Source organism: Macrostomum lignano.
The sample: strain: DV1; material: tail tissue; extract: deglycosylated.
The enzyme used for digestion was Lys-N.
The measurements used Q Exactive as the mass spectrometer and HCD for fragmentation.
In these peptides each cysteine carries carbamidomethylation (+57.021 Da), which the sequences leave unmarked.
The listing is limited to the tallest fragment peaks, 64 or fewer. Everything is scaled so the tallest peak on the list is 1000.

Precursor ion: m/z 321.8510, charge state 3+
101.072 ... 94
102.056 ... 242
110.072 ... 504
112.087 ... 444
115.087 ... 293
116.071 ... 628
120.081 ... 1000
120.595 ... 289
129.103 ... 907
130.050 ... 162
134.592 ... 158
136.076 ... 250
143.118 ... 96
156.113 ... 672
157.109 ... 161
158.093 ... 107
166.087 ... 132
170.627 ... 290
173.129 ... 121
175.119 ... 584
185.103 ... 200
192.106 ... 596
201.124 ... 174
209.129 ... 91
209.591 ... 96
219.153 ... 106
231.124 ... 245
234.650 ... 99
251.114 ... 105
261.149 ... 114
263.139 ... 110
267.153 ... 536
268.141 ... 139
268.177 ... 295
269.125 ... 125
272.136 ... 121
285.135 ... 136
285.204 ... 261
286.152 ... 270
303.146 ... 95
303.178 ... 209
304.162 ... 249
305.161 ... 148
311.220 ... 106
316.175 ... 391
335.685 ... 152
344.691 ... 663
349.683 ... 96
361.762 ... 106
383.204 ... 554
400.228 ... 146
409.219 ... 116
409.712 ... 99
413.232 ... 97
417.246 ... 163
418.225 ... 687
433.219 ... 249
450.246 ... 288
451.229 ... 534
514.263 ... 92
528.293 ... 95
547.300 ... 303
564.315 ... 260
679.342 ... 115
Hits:
  KRDLERF 75%
  KRDIERF 25%
Measured neutral mass: 962.531 Da
Matched peaks (best match): y1 (166.087) | y3 (451.229) | y4 (564.315) | y5 (679.342) | y6++ (418.225) | b2 (285.204) | b3 (400.228) | y2-NH3 (305.161) | y3-H2O (433.219) | y6-H2O++ (409.219) | y6-NH3++ (409.712) | b2-NH3 (268.177) | b2-NH3++ (134.592) | b3-NH3 (383.204) | b3-NH3++ (192.106) | precursor-NH3+++ (316.175) | RDLE internal (514.263) | imm. E (102.056) | imm. R-NH3 (112.087) | imm. F (120.081)